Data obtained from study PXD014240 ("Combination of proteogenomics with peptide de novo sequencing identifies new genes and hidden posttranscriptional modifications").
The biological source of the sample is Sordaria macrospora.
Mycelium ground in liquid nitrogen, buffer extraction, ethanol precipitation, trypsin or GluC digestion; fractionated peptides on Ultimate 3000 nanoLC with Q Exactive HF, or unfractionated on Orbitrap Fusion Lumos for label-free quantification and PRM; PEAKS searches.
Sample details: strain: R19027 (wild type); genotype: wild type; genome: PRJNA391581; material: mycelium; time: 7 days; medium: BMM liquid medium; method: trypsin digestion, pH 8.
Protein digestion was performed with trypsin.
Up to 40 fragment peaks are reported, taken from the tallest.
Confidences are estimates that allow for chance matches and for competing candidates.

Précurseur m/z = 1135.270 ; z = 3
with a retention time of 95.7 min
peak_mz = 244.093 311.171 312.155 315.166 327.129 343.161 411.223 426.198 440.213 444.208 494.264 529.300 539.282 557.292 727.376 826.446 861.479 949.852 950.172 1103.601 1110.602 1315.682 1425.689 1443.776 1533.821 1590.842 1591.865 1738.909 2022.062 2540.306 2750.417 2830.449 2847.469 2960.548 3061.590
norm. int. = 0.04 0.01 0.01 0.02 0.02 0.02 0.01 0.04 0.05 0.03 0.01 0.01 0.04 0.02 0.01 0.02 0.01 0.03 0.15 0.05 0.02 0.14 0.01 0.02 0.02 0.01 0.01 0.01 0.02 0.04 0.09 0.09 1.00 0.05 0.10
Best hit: DAGVTLPPLGQYAVGNLFFKPDLETLQESKR
Chance of being right: 90%
PTMs: none
Theoretical neutral mass: 3402.7824 Da
Explained intensity: 76%
Backbone bonds with an ion: 12 of 30
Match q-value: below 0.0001
Stretches of unproven order: D1-G3, P8-L9, G10-V14, G15-F18, P21-D22, L23-E24, T25-R31
Ion assignments:
244.093  b3+
315.166  a4+
343.161  b4+
426.198  b5-H2O+
444.208  b5+
529.300  a6+
539.282  b6-H2O+
557.292  b6+
861.479  y7+
1103.601  y9+
1315.682  y11+
1443.776  y12+
1590.842  y13+
2022.062  y17+
2540.306  y22+
2750.417  y24+
2830.449  y25-NH3+
2847.469  y25+